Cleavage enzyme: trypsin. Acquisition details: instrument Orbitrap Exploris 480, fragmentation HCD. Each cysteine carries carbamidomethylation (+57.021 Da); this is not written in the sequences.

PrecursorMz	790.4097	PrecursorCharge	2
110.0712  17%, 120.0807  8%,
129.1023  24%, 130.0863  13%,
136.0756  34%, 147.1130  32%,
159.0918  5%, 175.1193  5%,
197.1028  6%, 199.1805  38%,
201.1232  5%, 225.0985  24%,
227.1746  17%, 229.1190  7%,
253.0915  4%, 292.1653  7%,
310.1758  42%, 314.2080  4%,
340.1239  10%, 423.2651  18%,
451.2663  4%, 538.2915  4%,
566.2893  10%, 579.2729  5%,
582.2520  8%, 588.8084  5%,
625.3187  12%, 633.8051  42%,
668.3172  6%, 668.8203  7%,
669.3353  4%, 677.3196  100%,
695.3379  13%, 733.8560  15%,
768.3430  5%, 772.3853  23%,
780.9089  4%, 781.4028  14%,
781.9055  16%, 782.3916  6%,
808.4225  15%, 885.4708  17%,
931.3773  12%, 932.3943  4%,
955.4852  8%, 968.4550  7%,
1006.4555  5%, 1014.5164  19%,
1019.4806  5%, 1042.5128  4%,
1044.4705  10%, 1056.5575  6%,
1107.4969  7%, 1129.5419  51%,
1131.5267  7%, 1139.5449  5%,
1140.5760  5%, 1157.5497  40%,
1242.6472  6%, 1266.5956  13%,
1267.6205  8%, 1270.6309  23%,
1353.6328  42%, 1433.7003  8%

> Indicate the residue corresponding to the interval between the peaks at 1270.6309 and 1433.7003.
A residue mass of 163.0633, that of tyrosine (Y), matches the observed gap of 163.0694.

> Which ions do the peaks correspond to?
mz,ion
147.1130,y1
310.1758,y2
423.2651,y3
538.2915,y4
625.3187,y5
772.3853,y6
885.4708,y7
1014.5164,y8
1129.5419,y9
1266.5956,y10
633.8051,y10++
1353.6328,y11
677.3196,y11++
733.8560,y12++
227.1746,b2
314.2080,b3
451.2663,b4
566.2893,b5
695.3379,b6
808.4225,b7
955.4852,b8
1042.5128,b9
1157.5497,b10
579.2729,b10++
1270.6309,b11
1433.7003,b12
129.1023,y1-H2O
130.0863,y1-NH3
292.1653,y2-H2O
668.3172,y11-H2O++
1139.5449,b10-H2O
199.1805,a2
781.4028,precursor-H2O++
197.1028,int. SH-CO
201.1232,int. IS
225.0985,int. SH
229.1190,int. DI
253.0915,int. HD
340.1239,int. SHD
110.0712,imm H
120.0807,imm F
136.0756,imm Y
668.8203,y11-H2O++ 13C
781.9055,precursor-H2O++ 13C

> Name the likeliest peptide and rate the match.
LISHDELFSDIYK (prob. 99%)

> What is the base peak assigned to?
That peak, m/z 677.3196, is y11++: the last 11 residues (SHDELFSDIYK), charge 2+.

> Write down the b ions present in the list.
b2, b3, b4, b5, b6, b7, b8, b9, b10, b11 and b12.

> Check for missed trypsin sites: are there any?
No, none.